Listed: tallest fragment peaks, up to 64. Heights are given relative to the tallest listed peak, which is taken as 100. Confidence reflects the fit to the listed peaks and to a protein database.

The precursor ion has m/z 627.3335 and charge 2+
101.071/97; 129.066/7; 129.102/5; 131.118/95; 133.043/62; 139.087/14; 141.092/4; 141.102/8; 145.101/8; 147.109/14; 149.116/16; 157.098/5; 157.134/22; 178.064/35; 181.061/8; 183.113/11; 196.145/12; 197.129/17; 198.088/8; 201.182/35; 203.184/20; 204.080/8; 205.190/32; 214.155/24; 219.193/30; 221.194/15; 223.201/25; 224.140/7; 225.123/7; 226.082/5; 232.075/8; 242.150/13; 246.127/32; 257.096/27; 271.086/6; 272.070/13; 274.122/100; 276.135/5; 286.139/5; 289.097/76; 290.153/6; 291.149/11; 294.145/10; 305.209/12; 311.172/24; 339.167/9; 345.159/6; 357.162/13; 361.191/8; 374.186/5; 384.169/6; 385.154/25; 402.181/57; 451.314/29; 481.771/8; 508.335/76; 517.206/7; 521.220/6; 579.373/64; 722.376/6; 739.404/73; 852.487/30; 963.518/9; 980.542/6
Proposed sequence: LC[+57.0215]QLC[+57.0215]AGK[+304.2054], probability 99%
Modified residues: carbamidomethylation on C2, carbamidomethylation on C5 and an iTRAQ 8-plex tag on K8 | Chemical formula: C45[13C]7H92N15[15N]O15S2 | Calculated mass: 1252.6575 Da | Precursor error: -4.0 ppm | Matched intensity: 53% | Bonds covered: 6 of 7 | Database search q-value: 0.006 | Residues whose order the peaks leave open: L1-C2
Fragment ions:
101.071/97 <immonium Q>; 129.066/7 <unassigned>; 129.102/5 <unassigned>; 131.118/95 <unassigned>; 133.043/62 <immonium C(cam)>; 139.087/14 <unassigned>; 141.092/4 <unassigned>; 141.102/8 <unassigned>; 145.101/8 <unassigned>; 147.109/14 <unassigned>; 149.116/16 <unassigned>; 157.098/5 <unassigned>; 157.134/22 <unassigned>; 178.064/35 <unassigned>; 181.061/8 <unassigned>; 183.113/11 <unassigned>; 196.145/12 <unassigned>; 197.129/17 <unassigned>; 198.088/8 <unassigned>; 201.182/35 <unassigned>; 203.184/20 <unassigned>; 204.080/8 <unassigned>; 205.190/32 <unassigned>; 214.155/24 <unassigned>; 219.193/30 <unassigned>; 221.194/15 <unassigned>; 223.201/25 <unassigned>; 224.140/7 <unassigned>; 225.123/7 <unassigned>; 226.082/5 <unassigned>; 232.075/8 <unassigned>; 242.150/13 <unassigned>; 246.127/32 <a2>; 257.096/27 <unassigned>; 271.086/6 <unassigned>; 272.070/13 <unassigned>; 274.122/100 <b2>; 276.135/5 <unassigned>; 286.139/5 <unassigned>; 289.097/76 <C[+57.0215]AG internal>; 290.153/6 <unassigned>; 291.149/11 <unassigned>; 294.145/10 <unassigned>; 305.209/12 <whole tag>; 311.172/24 <unassigned>; 339.167/9 <unassigned>; 345.159/6 <LC[+57.0215]A internal>; 357.162/13 <unassigned>; 361.191/8 <unassigned>; 374.186/5 <a3>; 384.169/6 <b3-H2O>; 385.154/25 <b3-NH3>; 402.181/57 <b3>; 451.314/29 <y1>; 481.771/8 <unassigned>; 508.335/76 <y2>; 517.206/7 <unassigned>; 521.220/6 <unassigned>; 579.373/64 <y3>; 722.376/6 <y4-NH3>; 739.404/73 <y4>; 852.487/30 <y5>; 963.518/9 <y6-NH3>; 980.542/6 <y6>

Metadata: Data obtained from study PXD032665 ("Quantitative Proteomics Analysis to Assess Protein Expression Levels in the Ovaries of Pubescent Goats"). The biological material was derived from Capra hircus. Sample conditions: strain: Anhui white goat; material: ovary; itraq mix: prepubertal and pubertal ovaries. Protease for the digest: trypsin. The mass spectrometer was Q Exactive HF.